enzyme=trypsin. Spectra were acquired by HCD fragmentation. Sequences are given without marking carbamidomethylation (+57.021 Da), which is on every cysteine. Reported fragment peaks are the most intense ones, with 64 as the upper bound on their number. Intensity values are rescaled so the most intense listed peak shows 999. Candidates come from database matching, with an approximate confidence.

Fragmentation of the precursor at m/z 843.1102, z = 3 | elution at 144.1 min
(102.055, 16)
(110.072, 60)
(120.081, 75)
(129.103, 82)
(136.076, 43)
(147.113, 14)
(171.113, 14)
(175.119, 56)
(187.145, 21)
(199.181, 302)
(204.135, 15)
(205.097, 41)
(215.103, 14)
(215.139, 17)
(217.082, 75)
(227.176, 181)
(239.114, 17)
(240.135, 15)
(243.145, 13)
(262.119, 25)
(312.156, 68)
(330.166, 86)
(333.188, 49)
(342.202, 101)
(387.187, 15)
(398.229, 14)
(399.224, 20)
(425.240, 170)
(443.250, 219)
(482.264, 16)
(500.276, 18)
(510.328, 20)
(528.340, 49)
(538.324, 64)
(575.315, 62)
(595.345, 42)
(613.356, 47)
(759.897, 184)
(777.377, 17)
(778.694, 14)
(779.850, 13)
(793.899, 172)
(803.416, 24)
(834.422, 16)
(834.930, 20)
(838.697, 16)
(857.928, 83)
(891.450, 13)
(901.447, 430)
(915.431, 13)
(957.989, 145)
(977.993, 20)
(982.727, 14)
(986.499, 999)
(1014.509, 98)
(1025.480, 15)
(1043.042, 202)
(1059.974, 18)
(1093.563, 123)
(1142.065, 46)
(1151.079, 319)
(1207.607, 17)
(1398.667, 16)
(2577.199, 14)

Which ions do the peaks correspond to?
102.055 imm. E, 171.113 internal-IG, 175.119 y1, 187.145 internal-TI-CO, 199.181 a2, 215.139 internal-TI, 217.082 internal-DT, 227.176 b2, 312.156 internal-LDT-H2O, 330.166 internal-LDT, 333.188 y3, 342.202 b3, 387.187 internal-DTIG, 425.240 b4-H2O, 443.250 b4, 538.324 b5-H2O, 575.315 y5, 595.345 b6-H2O, 613.356 b6, 777.377 y7, 793.899 y13(2+), 857.928 y14(2+), 901.447 y15(2+), 957.989 y16(2+), 977.993 y17-NH3(2+), 986.499 y17(2+), 1043.042 y18(2+), 1093.563 y19(2+), 1142.065 y20-H2O(2+), 1151.079 y20(2+)

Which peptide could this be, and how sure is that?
{"LLDTIGISQPQWRELSDLESAR": "99%"}